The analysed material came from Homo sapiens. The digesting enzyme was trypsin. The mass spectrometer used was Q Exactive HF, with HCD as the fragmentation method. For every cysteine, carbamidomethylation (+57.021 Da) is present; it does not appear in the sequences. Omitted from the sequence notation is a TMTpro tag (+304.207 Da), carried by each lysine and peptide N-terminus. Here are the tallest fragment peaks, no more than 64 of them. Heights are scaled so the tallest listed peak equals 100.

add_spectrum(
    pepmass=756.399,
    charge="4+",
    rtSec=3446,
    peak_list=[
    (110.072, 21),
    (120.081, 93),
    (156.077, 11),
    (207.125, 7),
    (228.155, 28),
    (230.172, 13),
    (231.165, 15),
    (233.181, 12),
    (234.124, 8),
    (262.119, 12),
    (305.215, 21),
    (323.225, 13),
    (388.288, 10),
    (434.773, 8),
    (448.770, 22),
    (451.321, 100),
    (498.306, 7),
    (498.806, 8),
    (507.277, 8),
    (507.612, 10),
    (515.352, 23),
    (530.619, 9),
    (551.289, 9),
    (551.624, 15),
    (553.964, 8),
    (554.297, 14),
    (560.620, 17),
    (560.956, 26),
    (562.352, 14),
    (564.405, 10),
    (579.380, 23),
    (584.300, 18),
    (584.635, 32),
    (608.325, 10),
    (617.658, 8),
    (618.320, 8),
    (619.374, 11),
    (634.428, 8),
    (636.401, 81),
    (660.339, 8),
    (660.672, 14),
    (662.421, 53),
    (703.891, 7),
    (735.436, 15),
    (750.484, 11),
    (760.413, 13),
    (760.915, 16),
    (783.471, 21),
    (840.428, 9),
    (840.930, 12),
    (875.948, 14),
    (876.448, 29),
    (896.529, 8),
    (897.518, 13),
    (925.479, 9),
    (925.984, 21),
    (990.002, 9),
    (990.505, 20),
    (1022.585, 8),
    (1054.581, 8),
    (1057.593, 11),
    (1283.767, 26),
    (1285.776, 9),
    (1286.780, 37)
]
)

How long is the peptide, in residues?
Length: 20 residues.

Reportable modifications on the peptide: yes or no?
Negative.

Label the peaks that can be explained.
110.072,imm(H)
120.081,imm(F)
234.124,int. FN-CO
262.119,int. FN
305.215,cleaved tag
448.770,b5++
451.321,y1
498.306,b6++
498.806,b6++ isotope
507.277,b10+++
507.612,b10+++ isotope
515.352,b2
560.620,b11+++
560.956,b11+++ isotope
562.352,y2-NH3
579.380,y2
584.300,b12+++
584.635,b12+++ isotope
619.374,y3-NH3
634.428,a3
636.401,y3
660.339,b14+++
660.672,b14+++ isotope
662.421,b3
760.413,b10++
760.915,b10++ isotope
783.471,y4
840.428,b11++
840.930,b11++ isotope
875.948,b12++
896.529,b5
897.518,y5
925.479,b13++
990.002,b14++
990.505,b14++ isotope

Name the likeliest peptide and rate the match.
PLFPHVLCHNCAVEFNFGQK
Confidence: almost certain, 99%

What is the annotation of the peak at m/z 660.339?
m/z 660.339 corresponds to b14+++, i.e. the first 14 residues (PLFPHVLCHNCAVE), charge 3+.

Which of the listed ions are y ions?
y1, y2, y3, y4 and y5.

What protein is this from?
Heterogeneous nuclear ribonucleoprotein U (HNRNPU, Q00839), residues 443 to 462.